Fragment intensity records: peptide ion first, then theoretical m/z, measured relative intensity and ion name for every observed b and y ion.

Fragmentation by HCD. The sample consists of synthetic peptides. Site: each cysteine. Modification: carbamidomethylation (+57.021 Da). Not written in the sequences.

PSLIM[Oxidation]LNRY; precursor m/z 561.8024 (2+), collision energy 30
182.081 2 y1
185.092 75 b2
298.176 75 b3
338.182 12 y2
356.676 3 y5^2
411.260 21 b4
413.218 10 y6^2
452.225 29 y3
469.760 8 y7^2
471.266 21 b8^2
513.276 2 y8^2
558.296 10 b5
565.309 43 y4
671.380 4 b6
712.345 100 y5
785.423 3 b7
825.429 71 y6
938.513 50 y7
1025.545 66 y8

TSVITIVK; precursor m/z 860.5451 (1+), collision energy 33
147.113 26 y1
189.087 13 b2
246.181 48 y2
288.155 89 b3
359.265 50 y3
401.239 61 b4
460.313 100 y4
502.287 72 b5
573.397 39 y5
615.371 43 b6
672.465 9 y6

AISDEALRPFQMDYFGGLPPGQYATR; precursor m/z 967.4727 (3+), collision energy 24
347.204 2 y3
396.704 2 y7^2
445.230 64 y8^2
501.772 1 y9^2
510.267 2 y4
587.267 2 b6
695.347 1 y6
700.351 1 b7
737.853 4 b13^2
792.400 8 y7
819.385 6 b14^2
836.893 2 y15^2
856.452 13 b8
889.453 100 y8
892.919 2 b15^2
921.430 4 b16^2
949.941 12 b17^2
1002.537 2 y9
1006.483 7 b18^2
1059.558 5 y10
1100.573 1 b10
1116.580 12 y11
1228.632 2 b11
1263.648 4 y12
1359.673 4 b12
1474.699 2 b13
1637.763 2 b14

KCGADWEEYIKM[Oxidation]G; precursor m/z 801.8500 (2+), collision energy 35
223.075 90 y2
289.133 27 b2
346.154 3 b3
351.170 100 y3
417.191 10 b4
464.254 17 y4
488.695 3 b8^2
532.218 37 b5
627.317 7 y5
718.298 13 b6
756.360 3 y6
847.340 17 b7
976.383 33 b8
1139.446 27 b9
1252.530 20 b10

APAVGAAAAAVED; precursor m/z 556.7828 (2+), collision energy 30
134.045 28 y1
169.097 6 b2
240.134 4 b3
263.087 32 y2
339.203 7 b4
362.156 6 y3
396.224 13 b5
467.261 18 b6
538.298 31 b7
609.336 41 b8
680.373 75 b9
751.410 100 b10
850.478 18 b11

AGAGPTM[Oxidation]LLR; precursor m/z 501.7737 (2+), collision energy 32
129.066 28 b2
175.119 19 y1
200.103 14 b3
257.124 15 b4
288.203 12 y2
325.189 4 y5^2
373.715 100 y6^2
401.287 16 y3
402.226 68 y7^2
437.744 14 y8^2
466.255 9 y9^2
548.323 15 y4
649.370 23 y5
746.423 48 y6
803.444 46 y7
874.482 7 y8
931.503 4 y9

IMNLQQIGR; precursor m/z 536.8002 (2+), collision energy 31
175.119 5 y1
232.140 14 y2
245.132 20 b2
345.224 9 y3
357.716 2 y6^2
359.175 23 b3
414.738 2 y7^2
472.259 5 b4
473.283 21 y4
480.258 4 y8^2
601.342 39 y5
714.426 26 y6
828.469 100 y7
959.509 27 y8

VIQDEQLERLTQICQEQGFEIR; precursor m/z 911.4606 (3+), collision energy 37
175.119 91 y1
213.160 45 b2
288.203 100 y2
341.218 13 b3
417.246 20 y3
456.245 12 b4
564.314 16 y4
621.336 64 y5
749.394 66 y6
878.437 60 y7
889.454 38 y14^2
953.976 36 y15^2
1006.495 54 y8
1010.518 31 y16^2
1074.547 46 y17^2
1111.574 17 b9
1139.068 66 y18^2
1166.526 97 y9
1196.582 96 y19^2
1260.611 79 y20^2
1279.610 44 y10
1325.706 17 b11
1407.669 17 y11
1453.765 20 b12
1508.716 13 y12
1566.849 12 b13

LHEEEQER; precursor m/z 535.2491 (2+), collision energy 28
175.119 3 y1
251.150 61 b2
380.193 9 b3
432.220 2 y3
478.707 100 y7^2
509.235 2 b4
561.263 4 y4
690.305 18 y5
766.337 2 b6
819.348 92 y6

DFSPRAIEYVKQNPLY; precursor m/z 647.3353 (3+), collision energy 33
182.081 56 y1
263.103 19 b2
295.165 4 y2
350.135 6 b3
392.218 9 y3
458.730 2 b8^2
506.261 1 y4
540.261 3 b9^2
589.796 2 b10^2
603.289 2 b5
674.326 4 b6
717.872 15 b12^2
762.414 7 y6
774.894 100 b13^2
787.410 7 b7
795.936 4 y13^2
823.420 3 b14^2
839.452 7 y14^2
861.483 2 y7
879.962 5 b15^2
916.452 16 b8
1079.516 11 b9
1178.584 19 b10
1306.679 2 b11

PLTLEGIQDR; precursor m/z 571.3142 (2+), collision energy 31
175.119 12 y1
211.144 51 b2
290.146 3 y2
312.192 34 b3
415.722 1 y7^2
418.204 8 y3
425.276 6 b4
522.788 1 y9^2
531.289 5 y4
554.318 7 b5
588.310 48 y5
611.340 2 b6
717.353 44 y6
830.437 34 y7
931.484 100 y8
1044.568 20 y9

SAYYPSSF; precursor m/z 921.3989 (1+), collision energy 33
159.076 6 b2
166.086 8 y1
253.118 23 y2
322.140 64 b3
340.150 14 y3
437.203 100 y4
485.203 2 b4
582.256 3 b5
600.266 18 y5

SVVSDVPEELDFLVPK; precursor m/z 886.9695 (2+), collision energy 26
187.108 19 b2
244.166 23 y2
286.176 12 b3
343.234 5 y3
373.208 8 b4
456.318 2 y4
488.235 23 b5
587.304 14 b6
593.821 12 y10^2
603.386 3 y5
643.356 2 y11^2
718.413 3 y6
793.919 2 y14^2
831.497 2 y7
960.540 2 y8
1089.583 2 y9
1186.635 100 y10
1285.704 7 y11
1400.731 6 y12
1430.705 2 b13
1487.763 13 y13
1529.773 2 b14
1586.831 3 y14

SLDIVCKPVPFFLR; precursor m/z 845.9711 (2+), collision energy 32
175.119 9 y1
201.123 14 b2
288.203 2 y2
316.150 61 b3
429.234 25 b4
435.271 2 y3
502.308 3 y8^2
528.303 10 b5
582.323 8 y9^2
631.858 6 y10^2
679.393 20 y5
745.913 8 y12^2
778.461 3 y6
875.514 100 y7
913.481 1 b8
1003.609 20 y8
1012.550 3 b9
1163.639 39 y9
1262.708 20 y10
1375.792 2 y11
1490.819 3 y12